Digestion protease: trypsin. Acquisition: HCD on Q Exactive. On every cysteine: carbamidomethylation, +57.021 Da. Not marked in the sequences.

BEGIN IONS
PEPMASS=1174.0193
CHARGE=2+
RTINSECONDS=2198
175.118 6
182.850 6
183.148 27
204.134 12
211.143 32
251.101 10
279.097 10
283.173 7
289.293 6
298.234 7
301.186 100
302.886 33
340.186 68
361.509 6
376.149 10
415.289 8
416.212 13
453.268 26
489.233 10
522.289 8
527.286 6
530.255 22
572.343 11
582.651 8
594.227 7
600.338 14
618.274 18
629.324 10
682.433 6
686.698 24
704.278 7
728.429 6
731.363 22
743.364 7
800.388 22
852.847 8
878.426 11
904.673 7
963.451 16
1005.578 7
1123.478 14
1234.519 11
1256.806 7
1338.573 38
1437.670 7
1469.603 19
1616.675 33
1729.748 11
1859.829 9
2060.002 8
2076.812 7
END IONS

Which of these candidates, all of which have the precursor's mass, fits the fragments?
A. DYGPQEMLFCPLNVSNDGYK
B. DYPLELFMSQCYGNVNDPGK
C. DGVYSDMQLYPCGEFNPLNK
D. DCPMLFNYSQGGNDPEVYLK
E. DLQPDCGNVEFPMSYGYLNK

B.

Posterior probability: 99%
Peak labels: int PL-CO = 183.148; y2 = 204.134; int PL = 211.143; a2 = 251.101; b2 = 279.097; y3 = 301.186; int PLE = 340.186; b3 = 376.149; y4 = 416.212; int PLEL = 453.268; b4 = 489.233; y5 = 530.255; int PLELF = 600.338; b5 = 618.274; y6 = 629.324; b6 = 731.363; y7 = 743.364; y8 = 800.388; b7 = 878.426; y9 = 963.451; y10 = 1123.478; y11-NH3 = 1234.519; y12 = 1338.573; y13 = 1469.603; y14 = 1616.675; y15 = 1729.748